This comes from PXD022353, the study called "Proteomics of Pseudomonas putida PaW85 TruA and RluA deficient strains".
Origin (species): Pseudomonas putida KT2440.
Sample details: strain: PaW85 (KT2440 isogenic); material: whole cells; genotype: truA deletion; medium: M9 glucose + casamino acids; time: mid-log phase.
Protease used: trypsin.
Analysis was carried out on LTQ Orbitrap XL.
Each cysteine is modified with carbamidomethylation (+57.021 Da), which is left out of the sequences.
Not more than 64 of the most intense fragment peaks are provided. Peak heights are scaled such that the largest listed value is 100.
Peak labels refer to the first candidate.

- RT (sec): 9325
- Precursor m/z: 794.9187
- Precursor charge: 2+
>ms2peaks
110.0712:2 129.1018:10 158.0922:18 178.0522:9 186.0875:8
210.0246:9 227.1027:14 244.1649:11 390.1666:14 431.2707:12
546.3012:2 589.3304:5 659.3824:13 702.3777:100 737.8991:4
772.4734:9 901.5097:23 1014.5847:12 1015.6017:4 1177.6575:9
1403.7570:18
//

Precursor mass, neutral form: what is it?
The expression (m/z − 1.00728) × 2 evaluates to 1587.823 Da.

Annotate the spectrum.
431.2707 is y(4); 546.3012 is y(5) +D; 659.3824 is y(6) +I; 772.4734 is y(7) +I; 901.5097 is y(8) +E; 1014.5847 is y(9) +I; 1177.6575 is y(10) +Y; 589.3304 is y(10)²⁺; 1403.7570 is y(12) +PE; 702.3777 is y(12)²⁺; 737.8991 is y(13)²⁺ +A; 186.0875 is b(2) +NA; 158.0922 is a(2); 227.1027 is int(PE); 390.1666 is int(PEY)

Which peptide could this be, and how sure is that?
* NAPEYIEIIDKARG | 99%

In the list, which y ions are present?
y4, y5, y6, y7, y8, y9, y10, y12 and y13.

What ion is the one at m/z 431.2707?
Peak m/z 431.2707 -> y(4): the last 4 residues (KARG), charge 1+.